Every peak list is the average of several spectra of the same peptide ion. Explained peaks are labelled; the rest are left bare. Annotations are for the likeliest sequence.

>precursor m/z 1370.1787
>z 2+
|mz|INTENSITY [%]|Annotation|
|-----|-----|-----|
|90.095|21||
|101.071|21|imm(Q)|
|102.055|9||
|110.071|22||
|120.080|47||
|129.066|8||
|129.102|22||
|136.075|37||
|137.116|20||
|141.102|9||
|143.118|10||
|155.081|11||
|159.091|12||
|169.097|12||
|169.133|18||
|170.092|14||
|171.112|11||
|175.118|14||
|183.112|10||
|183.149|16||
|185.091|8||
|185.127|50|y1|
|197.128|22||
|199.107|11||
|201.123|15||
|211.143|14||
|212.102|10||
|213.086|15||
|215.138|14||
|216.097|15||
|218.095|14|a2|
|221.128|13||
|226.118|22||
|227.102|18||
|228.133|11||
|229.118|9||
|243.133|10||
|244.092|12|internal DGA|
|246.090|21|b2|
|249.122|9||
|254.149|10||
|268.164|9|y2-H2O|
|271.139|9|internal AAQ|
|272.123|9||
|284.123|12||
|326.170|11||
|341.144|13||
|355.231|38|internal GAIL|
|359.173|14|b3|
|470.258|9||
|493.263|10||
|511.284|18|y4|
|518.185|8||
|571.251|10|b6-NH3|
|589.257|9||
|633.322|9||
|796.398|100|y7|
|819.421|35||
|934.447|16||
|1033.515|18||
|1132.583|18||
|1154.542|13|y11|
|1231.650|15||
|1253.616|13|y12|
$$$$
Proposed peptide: NMITGAAQMDGAILVVAATDGPMPQTR(+10) - good
Modified residues: a heavy SILAC label on R27
Residues whose order the peaks leave open: N1-M2, T4-V15, A17-D20, G21-M23, P24-T26

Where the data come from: The sample under study is from Escherichia coli. Ions fragmented via HCD.